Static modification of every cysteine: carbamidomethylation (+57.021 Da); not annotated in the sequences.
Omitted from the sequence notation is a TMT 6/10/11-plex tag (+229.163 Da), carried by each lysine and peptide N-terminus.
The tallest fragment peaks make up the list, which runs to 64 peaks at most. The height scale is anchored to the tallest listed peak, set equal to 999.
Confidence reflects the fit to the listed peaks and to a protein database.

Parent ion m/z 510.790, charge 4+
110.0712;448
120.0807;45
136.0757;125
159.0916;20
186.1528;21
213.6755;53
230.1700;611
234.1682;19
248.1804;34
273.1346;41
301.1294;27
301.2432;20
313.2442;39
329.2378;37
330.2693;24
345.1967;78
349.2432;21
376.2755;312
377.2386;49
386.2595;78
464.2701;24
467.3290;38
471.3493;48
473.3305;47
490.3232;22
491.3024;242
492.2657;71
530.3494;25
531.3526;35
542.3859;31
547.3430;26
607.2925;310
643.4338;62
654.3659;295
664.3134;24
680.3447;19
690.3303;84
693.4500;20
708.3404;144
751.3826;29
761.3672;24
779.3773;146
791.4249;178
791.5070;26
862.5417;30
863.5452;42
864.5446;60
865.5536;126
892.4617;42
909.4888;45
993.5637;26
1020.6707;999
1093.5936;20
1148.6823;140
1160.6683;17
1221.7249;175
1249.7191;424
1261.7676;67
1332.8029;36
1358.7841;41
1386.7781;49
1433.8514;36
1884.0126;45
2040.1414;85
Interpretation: DFDTALKHYDK, probability 99%
Modified residues: only the fixed ones | Elemental formula: C85[13C]12H149N18[15N]3O26 | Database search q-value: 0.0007 | Organism: Homo sapiens
What each peak is: 110.0712 -> imm. H | 120.0807 -> imm. F | 136.0757 -> imm. Y | 230.1700 -> intact tag | 273.1346 -> internal HY-28 | 301.1294 -> internal HY | 345.1967 -> b1 | 376.2755 -> y1 | 464.2701 -> a2 | 471.3493 -> internal LK | 491.3024 -> y2 | 492.2657 -> b2 | 542.3859 -> internal ALK | 607.2925 -> b3 | 643.4338 -> internal TALK | 654.3659 -> y3 | 680.3447 -> a4 | 690.3303 -> b4-18 | 708.3404 -> b4 | 751.3826 -> a5 | 761.3672 -> b5-18 | 779.3773 -> b5 | 791.4249 -> y4 | 892.4617 -> b6 | 1148.6823 -> y5 | 1221.7249 -> a7 | 1249.7191 -> b7 | 1261.7676 -> y6 | 1332.8029 -> y7 | 1358.7841 -> a8 | 1386.7781 -> b8 | 1433.8514 -> y8 | 2040.1414 -> parent

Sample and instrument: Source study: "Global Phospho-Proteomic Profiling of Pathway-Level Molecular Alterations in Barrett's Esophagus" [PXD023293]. Origin (species): Homo sapiens. Sample details: material: esophageal biopsy; multiplexed: Barrett's esophagus, paired adjacent normal and non-Barrett's control biopsies. Enzymatic digestion was performed using trypsin. Acquired on Q Exactive HF-X. Fragment m/z values are singly charged equivalents where a charge could be assigned, and as recorded otherwise.